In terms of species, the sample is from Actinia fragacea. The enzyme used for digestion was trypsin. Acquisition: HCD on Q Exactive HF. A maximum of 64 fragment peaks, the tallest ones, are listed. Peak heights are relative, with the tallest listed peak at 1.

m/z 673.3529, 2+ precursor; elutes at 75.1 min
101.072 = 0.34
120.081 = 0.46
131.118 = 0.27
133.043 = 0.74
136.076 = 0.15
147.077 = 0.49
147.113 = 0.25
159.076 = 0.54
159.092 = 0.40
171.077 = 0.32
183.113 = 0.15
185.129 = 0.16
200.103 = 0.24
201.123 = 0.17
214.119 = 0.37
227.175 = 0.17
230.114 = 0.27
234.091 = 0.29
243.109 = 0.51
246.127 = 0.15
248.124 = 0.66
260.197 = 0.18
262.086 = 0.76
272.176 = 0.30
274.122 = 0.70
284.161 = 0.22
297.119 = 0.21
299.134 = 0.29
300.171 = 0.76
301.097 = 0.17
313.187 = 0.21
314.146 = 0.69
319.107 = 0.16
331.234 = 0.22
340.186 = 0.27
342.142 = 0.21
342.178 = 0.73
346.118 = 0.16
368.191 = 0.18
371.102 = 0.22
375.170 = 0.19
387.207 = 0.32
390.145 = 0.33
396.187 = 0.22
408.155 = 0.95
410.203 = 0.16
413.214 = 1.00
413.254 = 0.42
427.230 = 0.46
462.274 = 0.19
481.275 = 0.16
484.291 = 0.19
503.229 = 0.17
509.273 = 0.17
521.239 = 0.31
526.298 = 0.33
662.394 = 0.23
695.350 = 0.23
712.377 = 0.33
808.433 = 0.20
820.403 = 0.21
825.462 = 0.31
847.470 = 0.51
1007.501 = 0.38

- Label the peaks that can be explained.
  147.08 [y2+ +GA], 248.12 [y3+ +T], 408.16 [y4+ +C[Carbamidomethyl]], 521.24 [y5+ +L], 820.40 [y7+ +WL], 214.12 [b2+ +VN], 342.18 [b3+ +Q], 413.21 [b4+ +A], 526.30 [b5+ +I], 712.38 [b6+ +W], 825.46 [b7+ +L], 230.11 [y3-H2O+], 390.15 [y4-H2O+], 503.23 [y5-H2O+], 396.19 [b4-NH3+], 509.27 [b5-NH3+], 695.35 [b6-NH3+], 808.43 [b7-NH3+], 301.10 [C[Carbamidomethyl]TG-H2O internal], 313.19 [QAI internal], 314.15 [NQA internal], 319.11 [C[Carbamidomethyl]TG internal], 375.17 [LC[Carbamidomethyl]T internal], 387.21 [LLC[Carbamidomethyl] internal], 413.25 [IWL internal], 427.23 [NQAI internal], 484.29 [AIWL internal], 101.07 [imm(Q)], 133.04 [imm(C(cam))], 159.09 [imm(W)]

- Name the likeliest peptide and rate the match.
  VNQAIWLLC[Carbamidomethyl]TGA
Match probability: 0.99
Could also be: none in contention

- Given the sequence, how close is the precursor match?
  Calculated m/z: 673.3503; error: +3.9 ppm.